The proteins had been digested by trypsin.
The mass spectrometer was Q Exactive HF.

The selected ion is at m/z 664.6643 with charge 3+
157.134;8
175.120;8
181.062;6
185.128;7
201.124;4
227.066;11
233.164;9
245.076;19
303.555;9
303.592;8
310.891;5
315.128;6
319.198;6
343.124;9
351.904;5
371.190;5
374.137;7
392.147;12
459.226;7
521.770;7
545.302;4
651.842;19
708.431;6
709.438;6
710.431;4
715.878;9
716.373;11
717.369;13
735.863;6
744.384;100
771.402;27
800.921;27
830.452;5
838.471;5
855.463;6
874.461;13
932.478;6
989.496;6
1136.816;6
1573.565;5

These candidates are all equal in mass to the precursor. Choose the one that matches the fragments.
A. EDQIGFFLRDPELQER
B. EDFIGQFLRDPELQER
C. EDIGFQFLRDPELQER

B (EDFIGQFLRDPELQER). Totals of matched b and y ions: 7 for A, 11 for B and 8 for C.

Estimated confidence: secure
Fragment assignments:
y1: 175.120
y4: 545.302
y6: 771.402
y8^2+: 521.770
y10^2+: 651.842
y11^2+: 715.878
y12^2+: 744.384
y13^2+: 800.921
y14^2+: 874.461
b2: 245.076
b3: 392.147
y12-NH3^2+: 735.863
b2-H2O: 227.066
b3-H2O: 374.137
int(ELQ): 371.190
y11^2+ isotope: 716.373